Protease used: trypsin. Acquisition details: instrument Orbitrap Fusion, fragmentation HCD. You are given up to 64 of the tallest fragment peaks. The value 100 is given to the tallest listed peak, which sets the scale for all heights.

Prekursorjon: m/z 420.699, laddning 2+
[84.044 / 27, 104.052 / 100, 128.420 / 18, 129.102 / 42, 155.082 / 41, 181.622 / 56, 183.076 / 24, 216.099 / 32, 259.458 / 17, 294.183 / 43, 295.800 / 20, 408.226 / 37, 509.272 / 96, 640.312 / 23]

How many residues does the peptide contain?
Residues: 7.

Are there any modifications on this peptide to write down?
None.

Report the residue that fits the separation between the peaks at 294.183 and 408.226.
They sit 114.043 apart, and that matches asparagine (N) (residue mass 114.043).

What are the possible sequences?
EAMTNFK, secure

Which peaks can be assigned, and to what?
84.044,imm(E-H2O)
104.052,imm(M)
129.102,y1-H2O
183.076,b2-H2O
216.099,int. TN
294.183,y2
408.226,y3
509.272,y4
640.312,y5

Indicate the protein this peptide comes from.
Cytochrome P450 71B6 (CYP71B6, O65787), residues 379 to 385; it is shared, with other genes numbering 3.

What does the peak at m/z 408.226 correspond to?
The signal at m/z 408.226 corresponds to y3, namely the last 3 residues (NFK), charge 1+.

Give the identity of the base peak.
m/z 104.052, ion imm(M), the immonium ion of methionine.